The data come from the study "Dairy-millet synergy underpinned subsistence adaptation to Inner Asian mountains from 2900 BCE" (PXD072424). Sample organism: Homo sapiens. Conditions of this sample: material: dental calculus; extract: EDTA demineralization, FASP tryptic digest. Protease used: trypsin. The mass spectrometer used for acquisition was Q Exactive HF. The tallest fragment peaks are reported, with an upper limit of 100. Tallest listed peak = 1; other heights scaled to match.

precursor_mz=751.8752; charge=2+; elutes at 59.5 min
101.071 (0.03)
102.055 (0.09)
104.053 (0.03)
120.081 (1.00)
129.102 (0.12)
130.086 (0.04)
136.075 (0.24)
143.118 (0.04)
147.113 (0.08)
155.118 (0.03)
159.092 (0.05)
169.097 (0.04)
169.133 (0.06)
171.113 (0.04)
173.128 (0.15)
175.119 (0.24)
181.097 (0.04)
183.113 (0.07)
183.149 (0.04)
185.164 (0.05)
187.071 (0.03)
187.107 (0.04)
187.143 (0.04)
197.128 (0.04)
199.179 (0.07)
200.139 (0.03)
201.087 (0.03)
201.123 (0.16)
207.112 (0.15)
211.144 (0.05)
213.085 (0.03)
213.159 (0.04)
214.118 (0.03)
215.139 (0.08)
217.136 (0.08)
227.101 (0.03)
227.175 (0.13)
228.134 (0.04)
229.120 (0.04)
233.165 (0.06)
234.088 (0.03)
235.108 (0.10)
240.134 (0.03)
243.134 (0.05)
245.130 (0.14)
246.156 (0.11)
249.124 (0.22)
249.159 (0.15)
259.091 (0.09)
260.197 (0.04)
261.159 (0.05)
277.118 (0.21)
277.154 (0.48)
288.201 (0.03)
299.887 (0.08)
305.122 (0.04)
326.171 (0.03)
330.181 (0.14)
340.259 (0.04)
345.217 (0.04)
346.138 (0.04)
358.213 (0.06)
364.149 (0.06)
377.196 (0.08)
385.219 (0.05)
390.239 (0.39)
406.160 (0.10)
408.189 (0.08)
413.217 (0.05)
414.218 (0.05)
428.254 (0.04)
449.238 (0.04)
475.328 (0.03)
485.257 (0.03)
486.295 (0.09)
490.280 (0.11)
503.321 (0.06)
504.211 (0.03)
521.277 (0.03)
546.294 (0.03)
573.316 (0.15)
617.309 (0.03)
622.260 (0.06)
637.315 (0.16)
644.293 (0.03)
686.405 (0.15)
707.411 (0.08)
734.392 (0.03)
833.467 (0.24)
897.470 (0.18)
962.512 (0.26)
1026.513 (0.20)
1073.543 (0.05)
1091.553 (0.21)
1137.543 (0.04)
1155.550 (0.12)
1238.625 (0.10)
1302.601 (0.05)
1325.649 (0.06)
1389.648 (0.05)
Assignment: LSFEEFIM(ox)LMAR
Match confidence: 99%
Mass error: +3.3 ppm; Protein match: Protein S100-A9 (S100A9, P06702); Organism: Homo sapiens; Neutral mass: 1501.736 Da
Fragment annotation:
- immonium E, 102.055
- immonium M, 104.053
- immonium F, 120.081
- a2, 173.128
- y1, 175.119
- b2-18, 183.113
- b2, 201.123
- y2, 246.156
- b3-18, 330.181
- internal-SFE-18, 346.138
- internal-SFE, 364.149
- y3, 377.196
- internal-FEE, 406.160
- y7^2+, 449.238
- y4, 490.280
- internal-FIM(ox)L, 521.277
- y5-64, 573.316
- y5, 637.315
- y6-64, 686.405
- y7-64, 833.467
- y7, 897.470
- y8-64, 962.512
- y8, 1026.513
- y9-64, 1091.553
- y9-18, 1137.543
- y9, 1155.550
- y10-64, 1238.625
- y11-64, 1325.649
- y11, 1389.648